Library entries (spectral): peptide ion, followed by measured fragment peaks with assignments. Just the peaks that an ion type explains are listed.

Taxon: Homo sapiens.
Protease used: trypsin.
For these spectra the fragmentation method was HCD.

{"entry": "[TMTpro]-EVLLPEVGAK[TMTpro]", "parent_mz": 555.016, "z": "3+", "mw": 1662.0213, "x": [199.1077,227.1023,305.2154,326.1713,434.2584,451.3211,505.3341,522.3583,533.3266,579.3795,618.4155,646.4104,678.4481,731.4981,759.4944,807.4894,904.5450,985.5917,986.5980], "ab": [36,66,15,6,34,53,8,22,62,69,8,100,23,6,52,6,5,5,7], "assignment": ["internal PE-CO","internal PE","whole tag","internal PEV","b1","y1","a2","y2","b2","y3","a3","b3","y4","a4","b4","y5","y6","b6","b6 13C"]}
Conf.: 0.99